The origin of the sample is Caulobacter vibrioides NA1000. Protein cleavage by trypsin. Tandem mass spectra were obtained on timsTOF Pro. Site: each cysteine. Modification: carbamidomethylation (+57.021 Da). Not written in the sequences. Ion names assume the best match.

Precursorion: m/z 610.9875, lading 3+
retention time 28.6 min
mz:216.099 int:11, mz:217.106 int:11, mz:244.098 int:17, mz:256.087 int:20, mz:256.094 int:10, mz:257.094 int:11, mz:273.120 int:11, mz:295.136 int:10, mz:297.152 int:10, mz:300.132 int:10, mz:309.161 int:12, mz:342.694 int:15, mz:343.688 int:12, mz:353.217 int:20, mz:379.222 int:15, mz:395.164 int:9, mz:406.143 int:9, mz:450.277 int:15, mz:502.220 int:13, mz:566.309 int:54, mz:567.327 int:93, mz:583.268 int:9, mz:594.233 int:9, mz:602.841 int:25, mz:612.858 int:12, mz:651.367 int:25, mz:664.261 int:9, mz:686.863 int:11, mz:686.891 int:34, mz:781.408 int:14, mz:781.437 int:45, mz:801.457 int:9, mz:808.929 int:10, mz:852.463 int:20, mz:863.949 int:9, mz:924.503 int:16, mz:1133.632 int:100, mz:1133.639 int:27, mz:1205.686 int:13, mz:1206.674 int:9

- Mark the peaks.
    342.694 y6++
  781.437 y7 +P
  852.463 y8 +A
  1133.639 y11 +PLA
  567.327 y11++
  602.841 y12++ +A
  651.367 y13++ +P
  686.891 y14++ +A
  216.099 b2 +SQ
  273.120 b3 +G
  863.949 y18-NH3++
  256.094 b3-NH3
  353.217 internal-APLA

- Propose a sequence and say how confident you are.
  {"SQGADAPAPLAAPHLTSAR": 0.99}